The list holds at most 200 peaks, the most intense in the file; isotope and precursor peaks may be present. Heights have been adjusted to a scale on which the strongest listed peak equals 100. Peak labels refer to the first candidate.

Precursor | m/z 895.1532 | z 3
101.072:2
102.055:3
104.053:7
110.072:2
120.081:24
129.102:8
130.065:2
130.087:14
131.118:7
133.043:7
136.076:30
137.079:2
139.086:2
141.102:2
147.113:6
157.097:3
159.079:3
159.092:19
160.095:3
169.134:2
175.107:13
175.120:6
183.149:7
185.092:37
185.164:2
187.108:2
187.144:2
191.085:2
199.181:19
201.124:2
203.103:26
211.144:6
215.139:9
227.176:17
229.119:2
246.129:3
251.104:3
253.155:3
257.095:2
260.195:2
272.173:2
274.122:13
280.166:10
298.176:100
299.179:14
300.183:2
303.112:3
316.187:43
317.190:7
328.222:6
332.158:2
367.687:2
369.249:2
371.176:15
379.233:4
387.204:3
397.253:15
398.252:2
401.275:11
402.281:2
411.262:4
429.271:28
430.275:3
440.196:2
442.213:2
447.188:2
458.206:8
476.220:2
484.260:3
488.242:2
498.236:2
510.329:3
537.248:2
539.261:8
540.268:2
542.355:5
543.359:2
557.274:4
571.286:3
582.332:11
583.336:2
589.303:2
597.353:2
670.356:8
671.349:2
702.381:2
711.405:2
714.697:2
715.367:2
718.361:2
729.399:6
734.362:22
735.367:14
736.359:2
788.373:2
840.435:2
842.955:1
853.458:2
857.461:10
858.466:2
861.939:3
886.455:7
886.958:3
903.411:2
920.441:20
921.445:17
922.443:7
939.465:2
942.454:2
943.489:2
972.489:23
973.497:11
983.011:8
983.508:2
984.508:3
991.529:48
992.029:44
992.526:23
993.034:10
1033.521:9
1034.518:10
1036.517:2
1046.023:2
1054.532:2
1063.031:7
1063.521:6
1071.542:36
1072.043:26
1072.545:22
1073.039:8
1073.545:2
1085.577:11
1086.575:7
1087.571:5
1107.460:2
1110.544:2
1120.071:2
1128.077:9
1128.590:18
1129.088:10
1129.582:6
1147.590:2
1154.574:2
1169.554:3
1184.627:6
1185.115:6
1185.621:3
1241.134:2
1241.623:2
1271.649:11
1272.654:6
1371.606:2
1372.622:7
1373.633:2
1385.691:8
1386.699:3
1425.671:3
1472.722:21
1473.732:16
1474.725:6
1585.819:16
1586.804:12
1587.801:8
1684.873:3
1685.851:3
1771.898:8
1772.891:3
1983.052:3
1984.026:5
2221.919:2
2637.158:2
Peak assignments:
298.176 → b(3)-H2O
991.529 → y(17)^2+
992.029 → y(17)^2+ isotope
316.187 → b(3)
185.092 → b(2)-H2O
1071.542 → y(18)^2+
429.271 → b(4)
1072.043 → y(18)^2+ isotope
203.103 → b(2)
120.081 → immonium F
972.489 → y(8)
992.526 → y(17)^2+ 2nd isotope
1072.545 → y(18)^2+ 2nd isotope
1472.722 → y(12)
159.092 → immonium W
199.181 → internal LI-CO
227.176 → internal LI
1585.819 → y(13)
1473.732 → y(12) isotope
397.253 → y(3)
371.176 → internal IC(cam)P
130.087 → y(1)-NH3
299.179 → b(3)-H2O isotope
274.122 → internal IC(cam)
175.107 → a(2)
1085.577 → y(9)
401.275 → a(4)
1271.649 → y(10)
582.332 → y(5)
973.497 → y(8) isotope
993.034 → y(17)^2+ 3rd isotope
857.461 → y(7)
1128.077 → y(19)^2+
215.139 → internal TL
1073.039 → y(18)^2+ 3rd isotope
1385.691 → y(11)
458.206 → internal C(cam)PLS
983.011 → y(17)-NH3^2+
129.102 → y(1)-H2O
1771.898 → y(15)
1063.031 → y(18)-NH3^2+
886.455 → y(15)^2+
317.190 → b(3) isotope
1086.575 → y(9) isotope
183.149 → internal PL-CO
133.043 → immonium C(cam)
1272.654 → y(10) isotope
147.113 → y(1)
1474.725 → y(12) 2nd isotope
1184.627 → y(20)^2+
211.144 → internal PL
729.399 → y(6)
328.222 → internal TLI
1087.571 → y(9) 2nd isotope
542.355 → b(5)
411.262 → b(4)-H2O
510.329 → internal PLSVL
886.958 → y(15)^2+ isotope
1386.699 → y(11) isotope
484.260 → internal IIC(cam)P
246.129 → internal IC(cam)-CO
160.095 → immonium W isotope
1684.873 → y(14)
1772.891 → y(15) isotope
387.204 → internal IIC(cam)
430.275 → b(4) isotope
187.144 → internal TL-CO
983.508 → y(17)-NH3^2+ isotope
201.124 → internal LS
229.119 → internal ID
583.336 → y(5) isotope
110.072 → immonium H
702.381 → b(6)
187.108 → internal SV
858.466 → y(7) isotope
260.195 → y(2)
101.072 → immonium Q
402.281 → a(4) isotope
840.435 → y(7)-NH3
543.359 → b(5) isotope
300.183 → b(3)-H2O 2nd isotope
842.955 → y(14)^2+
Best candidate: TTLIIC(cam)PLSVLSNWIDQFGQHIK
Est. probability: 0.99
PTMs: carbamidomethylation on C6; Elemental formula: C123H195N31O34S; Backbone bonds with an ion: 19 of 22; Source protein: Helicase-like transcription factor (HLTF, Q14527); Organism: Homo sapiens; Precursor neutral mass: 2682.438 Da

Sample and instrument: Origin (species): Homo sapiens. Sample conditions: material: cell line; strain: TOV112DR. The digestion used trypsin. The spectra were recorded with HCD fragmentation.